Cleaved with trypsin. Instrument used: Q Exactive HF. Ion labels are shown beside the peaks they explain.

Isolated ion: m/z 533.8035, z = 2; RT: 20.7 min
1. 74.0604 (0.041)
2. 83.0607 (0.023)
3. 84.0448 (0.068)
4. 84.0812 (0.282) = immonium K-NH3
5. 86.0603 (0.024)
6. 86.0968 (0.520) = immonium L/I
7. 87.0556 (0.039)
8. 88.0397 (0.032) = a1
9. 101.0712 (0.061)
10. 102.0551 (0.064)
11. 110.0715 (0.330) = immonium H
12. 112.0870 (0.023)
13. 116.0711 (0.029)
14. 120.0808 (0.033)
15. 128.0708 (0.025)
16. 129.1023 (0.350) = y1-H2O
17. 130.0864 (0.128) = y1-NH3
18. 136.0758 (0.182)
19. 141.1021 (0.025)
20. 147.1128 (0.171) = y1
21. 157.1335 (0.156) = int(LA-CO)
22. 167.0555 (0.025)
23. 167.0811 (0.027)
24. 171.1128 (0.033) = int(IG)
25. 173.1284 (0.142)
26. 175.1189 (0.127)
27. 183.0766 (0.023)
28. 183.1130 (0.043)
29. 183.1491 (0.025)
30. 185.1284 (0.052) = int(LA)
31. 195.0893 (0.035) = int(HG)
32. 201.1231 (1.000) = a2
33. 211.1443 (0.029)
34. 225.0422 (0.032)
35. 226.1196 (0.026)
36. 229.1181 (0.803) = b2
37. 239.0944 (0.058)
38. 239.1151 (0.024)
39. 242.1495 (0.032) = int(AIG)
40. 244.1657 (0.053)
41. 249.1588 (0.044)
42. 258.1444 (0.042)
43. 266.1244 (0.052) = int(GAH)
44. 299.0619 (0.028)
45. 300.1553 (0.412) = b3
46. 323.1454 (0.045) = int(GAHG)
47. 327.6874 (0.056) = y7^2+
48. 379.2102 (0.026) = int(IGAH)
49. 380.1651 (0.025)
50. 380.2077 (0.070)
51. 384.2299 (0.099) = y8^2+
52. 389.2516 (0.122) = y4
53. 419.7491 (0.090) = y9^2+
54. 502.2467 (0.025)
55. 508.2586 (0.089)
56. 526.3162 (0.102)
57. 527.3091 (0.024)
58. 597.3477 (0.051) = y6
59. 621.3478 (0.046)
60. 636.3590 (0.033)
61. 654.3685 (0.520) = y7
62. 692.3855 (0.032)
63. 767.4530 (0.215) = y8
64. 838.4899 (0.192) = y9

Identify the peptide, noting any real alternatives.
DLAIGAHGGKK 0.99